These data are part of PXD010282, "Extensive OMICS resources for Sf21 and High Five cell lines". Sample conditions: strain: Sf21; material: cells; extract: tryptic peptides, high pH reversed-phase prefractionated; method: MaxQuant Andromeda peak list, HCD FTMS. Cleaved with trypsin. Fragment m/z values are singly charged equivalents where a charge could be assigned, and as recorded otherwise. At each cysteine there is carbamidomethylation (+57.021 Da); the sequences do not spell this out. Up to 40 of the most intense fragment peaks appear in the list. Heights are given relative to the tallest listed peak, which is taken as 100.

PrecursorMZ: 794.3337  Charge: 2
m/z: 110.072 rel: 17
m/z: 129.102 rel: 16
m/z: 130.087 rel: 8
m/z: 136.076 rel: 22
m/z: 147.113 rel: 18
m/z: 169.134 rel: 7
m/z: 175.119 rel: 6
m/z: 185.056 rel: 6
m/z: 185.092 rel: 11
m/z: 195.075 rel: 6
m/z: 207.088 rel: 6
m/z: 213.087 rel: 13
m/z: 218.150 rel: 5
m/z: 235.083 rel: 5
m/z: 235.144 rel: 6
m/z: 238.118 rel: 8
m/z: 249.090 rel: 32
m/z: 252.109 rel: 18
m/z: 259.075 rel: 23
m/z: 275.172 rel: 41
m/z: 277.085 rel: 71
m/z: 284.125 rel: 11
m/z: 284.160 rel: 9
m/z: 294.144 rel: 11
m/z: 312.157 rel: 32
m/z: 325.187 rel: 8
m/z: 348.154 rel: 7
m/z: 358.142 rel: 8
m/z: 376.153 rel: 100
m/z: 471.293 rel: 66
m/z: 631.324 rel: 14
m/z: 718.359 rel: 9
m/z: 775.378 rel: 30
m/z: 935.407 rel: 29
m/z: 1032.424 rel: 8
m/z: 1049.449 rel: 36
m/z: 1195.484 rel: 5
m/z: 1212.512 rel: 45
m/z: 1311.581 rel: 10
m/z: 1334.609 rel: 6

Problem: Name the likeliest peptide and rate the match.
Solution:
1. M(ox)EVYNCGSCPVGAK (0.99)

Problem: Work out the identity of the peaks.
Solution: 129.102 is y1-18; 130.087 is y1-17; 136.076 is Y immonium; 147.113 is y1; 213.087 is b2-64; 218.150 is y2; 249.090 is a2; 259.075 is b2-18; 275.172 is y3; 277.085 is b2; 312.157 is b3-64; 325.187 is internal-PVGA; 358.142 is b3-18; 376.153 is b3; 471.293 is y5; 631.324 is y6; 718.359 is y7; 775.378 is y8; 935.407 is y9; 1032.424 is y10-17; 1049.449 is y10; 1195.484 is y11-17; 1212.512 is y11; 1311.581 is y12

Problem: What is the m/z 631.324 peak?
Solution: That peak, m/z 631.324, is y6: the last 6 residues (CPVGAK), charge 1+.

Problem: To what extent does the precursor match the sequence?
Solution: Theoretical m/z = 794.3336, thus error = +0.1 ppm.